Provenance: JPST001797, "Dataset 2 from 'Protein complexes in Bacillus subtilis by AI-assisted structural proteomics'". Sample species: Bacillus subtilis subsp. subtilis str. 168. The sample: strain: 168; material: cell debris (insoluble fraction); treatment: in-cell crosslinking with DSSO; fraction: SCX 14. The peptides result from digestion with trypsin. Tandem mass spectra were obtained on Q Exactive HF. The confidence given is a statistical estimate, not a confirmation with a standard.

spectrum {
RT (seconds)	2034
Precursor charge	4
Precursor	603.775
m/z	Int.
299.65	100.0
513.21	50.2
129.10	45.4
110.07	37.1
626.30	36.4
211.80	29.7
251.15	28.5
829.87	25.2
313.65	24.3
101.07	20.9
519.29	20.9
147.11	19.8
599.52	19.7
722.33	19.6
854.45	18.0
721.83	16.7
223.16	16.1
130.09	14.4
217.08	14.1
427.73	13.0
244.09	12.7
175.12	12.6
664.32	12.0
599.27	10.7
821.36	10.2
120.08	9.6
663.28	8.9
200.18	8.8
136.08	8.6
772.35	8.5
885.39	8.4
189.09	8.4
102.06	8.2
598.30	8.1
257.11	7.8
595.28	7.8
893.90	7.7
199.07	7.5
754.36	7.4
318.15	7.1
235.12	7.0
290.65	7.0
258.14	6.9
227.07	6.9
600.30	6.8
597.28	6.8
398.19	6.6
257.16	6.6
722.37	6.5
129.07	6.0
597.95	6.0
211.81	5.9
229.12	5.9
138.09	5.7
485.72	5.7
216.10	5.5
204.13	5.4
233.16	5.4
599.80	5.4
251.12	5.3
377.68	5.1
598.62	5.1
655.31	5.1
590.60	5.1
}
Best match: HIM(ox)DIQDTDENTEPHTPFQK (secure)
Mods: oxidation on M3
Chemical formula: C102H154N28O38S
Matched intensity: 72%
Bonds covered: 13 of 19
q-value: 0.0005
Protein: Protein translocase subunit SecDF (secDF, O32047)
Residues: 427-446
Order taken from the database: H1-I2, N11-E13, P14-T16, P17-F18
Explained peaks:
- 513.21: b4
- 129.10: y1-H2O
- 110.07: immonium H
- 626.30: b5
- 251.15: b2
- 829.87: y14^2
- 313.65: b5^2
- 101.07: immonium Q
- 519.29: y4
- 147.11: y1
- 599.52: precursor-NH3^4
- 722.33: y12^2 iso1
- 854.45: y7
- 721.83: y12^2
- 223.16: a2
- 130.09: y1-NH3
- 217.08: internal-DT
- 427.73: y7^2
- 244.09: internal-QD
- 664.32: y11^2
- 599.27: precursor-H2O^4
- 821.36: y14-NH3^2
- 120.08: immonium F
- 772.35: y13^2
- 885.39: y15-NH3^2
- 189.09: internal-DT-CO
- 102.06: immonium E
- 598.30: a5
- 257.11: b4^2
- 893.90: y15^2
- 199.07: internal-DT-H2O
- 754.36: b6
- 235.12: internal-PH
- 258.14: y2-NH3
- 600.30: y10^2 iso1
- 398.19: b3
- 257.16: y2-H2O
- 229.12: internal-DI
- 138.09: y2^2
- 485.72: b8^2
- 216.10: internal-NT
- 599.80: y10^2
- 377.68: b6^2
- 655.31: y11-H2O^2